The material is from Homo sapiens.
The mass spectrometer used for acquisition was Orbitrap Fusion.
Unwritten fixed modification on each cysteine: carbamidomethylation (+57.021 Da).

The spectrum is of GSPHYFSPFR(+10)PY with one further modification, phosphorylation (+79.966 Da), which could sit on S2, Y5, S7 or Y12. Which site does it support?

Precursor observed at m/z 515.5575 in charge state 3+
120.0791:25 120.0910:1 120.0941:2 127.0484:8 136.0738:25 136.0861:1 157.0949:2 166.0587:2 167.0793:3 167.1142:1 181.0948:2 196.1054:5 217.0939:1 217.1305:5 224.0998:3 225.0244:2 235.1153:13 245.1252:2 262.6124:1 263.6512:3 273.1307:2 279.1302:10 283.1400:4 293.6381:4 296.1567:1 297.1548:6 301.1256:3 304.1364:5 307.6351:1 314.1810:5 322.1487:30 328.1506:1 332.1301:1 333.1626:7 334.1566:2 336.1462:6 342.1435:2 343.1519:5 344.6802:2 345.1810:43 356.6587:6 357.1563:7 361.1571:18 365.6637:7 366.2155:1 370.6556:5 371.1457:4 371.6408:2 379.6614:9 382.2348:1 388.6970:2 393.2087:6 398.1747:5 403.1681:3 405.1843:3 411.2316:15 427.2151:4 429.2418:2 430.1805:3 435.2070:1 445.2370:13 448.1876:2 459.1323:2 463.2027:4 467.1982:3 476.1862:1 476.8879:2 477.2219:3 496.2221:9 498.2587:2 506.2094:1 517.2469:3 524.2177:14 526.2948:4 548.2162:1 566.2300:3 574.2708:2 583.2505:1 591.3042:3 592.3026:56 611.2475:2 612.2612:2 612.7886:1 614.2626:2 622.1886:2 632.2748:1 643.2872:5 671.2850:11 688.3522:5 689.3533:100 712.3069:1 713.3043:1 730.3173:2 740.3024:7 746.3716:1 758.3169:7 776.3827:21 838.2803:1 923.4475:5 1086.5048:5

The observation of b2 at 225.0244, b4 at 459.1323 and y8 at 1086.5048 is consistent with S2 and inconsistent with Y5. The modification must be on S2, not on S7, to fit y6 at 776.3827, y7 at 923.4475 and y8 at 1086.5048. The ion evidence from y5++ at 345.1810, y4 at 592.3026 and y5 at 689.3533 matches a modified S2 and not a modification on Y12. GS(ph)PHYFSPFR(+10)PY, modified at S2.

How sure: 0.99
Fragment annotation: 279.13: y2 | 445.24: y3 | 592.30: y4 | 689.35: y5 | 345.18: y5++ | 776.38: y6 | 388.70: y6++ | 923.45: y7 | 1086.50: y8 | 225.02: b2 | 459.13: b4 | 622.19: b5 | 127.05: b2-H3PO4 | 224.10: b3-H3PO4 | 361.16: b4-H3PO4 | 524.22: b5-H3PO4 | 262.61: b5-H3PO4++ | 671.29: b6-H3PO4 | 336.15: b6-H3PO4++ | 758.32: b7-H3PO4 | 838.28: b7-H2O | 379.66: b7-H3PO4++ | 217.13: int PF-CO | 235.12: int PH | 245.13: int PF | 273.13: int HY-CO | 301.13: int HY | 314.18: int FR(+10) | 398.17: int PHY | 411.23: int PFR(+10) | 448.19: int HYF | 498.26: int SPFR(+10) | 632.27: int PHYFS | 120.08: Imm-F | 136.07: Imm-Y